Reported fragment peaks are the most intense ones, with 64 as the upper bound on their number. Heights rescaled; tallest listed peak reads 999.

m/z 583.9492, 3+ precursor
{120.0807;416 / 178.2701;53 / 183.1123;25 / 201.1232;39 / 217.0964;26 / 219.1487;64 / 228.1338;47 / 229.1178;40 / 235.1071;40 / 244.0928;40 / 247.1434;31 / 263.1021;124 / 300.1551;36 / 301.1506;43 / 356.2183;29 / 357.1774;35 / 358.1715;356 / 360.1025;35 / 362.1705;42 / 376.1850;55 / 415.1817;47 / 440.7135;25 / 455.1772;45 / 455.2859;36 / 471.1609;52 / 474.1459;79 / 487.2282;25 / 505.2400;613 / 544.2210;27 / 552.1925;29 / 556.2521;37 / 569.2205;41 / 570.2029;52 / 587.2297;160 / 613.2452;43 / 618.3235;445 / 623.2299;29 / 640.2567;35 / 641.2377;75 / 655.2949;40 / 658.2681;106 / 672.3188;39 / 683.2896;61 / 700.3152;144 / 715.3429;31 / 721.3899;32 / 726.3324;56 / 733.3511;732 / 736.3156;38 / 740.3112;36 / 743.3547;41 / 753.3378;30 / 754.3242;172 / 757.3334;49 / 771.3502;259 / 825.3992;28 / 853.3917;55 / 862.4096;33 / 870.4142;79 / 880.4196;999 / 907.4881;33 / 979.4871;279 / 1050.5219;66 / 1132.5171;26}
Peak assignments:
Imm-F 120.0807
int DL-CO 201.1232
int VF-CO 219.1487
b(2) 228.1338
int DL 229.1178
int FD-CO 235.1071
int NE 244.0928
int VF 247.1434
int FD 263.1021
int DLA 300.1551
y(3) 301.1506
b(3) 357.1774
y(4) 358.1715
int EDD 360.1025
int VFD 362.1705
int FDL 376.1850
int DDLA 415.1817
y(8)++ 440.7135
b(4)-NH3 455.1772
int NEDD 474.1459
y(5) 505.2400
b(5)-H2O 569.2205
b(5)-NH3 570.2029
b(5) 587.2297
y(6) 618.3235
a(6) 672.3188
b(6)-NH3 683.2896
b(6) 700.3152
y(7)-H2O 715.3429
y(7) 733.3511
a(7) 743.3547
b(7)-H2O 753.3378
b(7)-NH3 754.3242
b(7) 771.3502
b(8)-NH3 853.3917
y(8)-H2O 862.4096
b(8) 870.4142
y(8) 880.4196
y(9) 979.4871
y(10) 1050.5219
b(10) 1132.5171
Likeliest peptide: LNEDDLAVFDLFGN[Ammonia-loss]GK
Match confidence: moderate, 70%
Other contenders: something else (very weak, 30%)

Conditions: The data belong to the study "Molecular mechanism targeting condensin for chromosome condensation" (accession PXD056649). Sample species: Saccharomyces cerevisiae. Sample details: material: recombinant Sgo1 (350-590) with Ycg1 (6-932, delta 499-555)-Brn1 (384-529); treatment: BS3 crosslinking; extract: gel band, trypsin digest. The proteins were cleaved with trypsin. Mass spectrometer used: Orbitrap Fusion Lumos.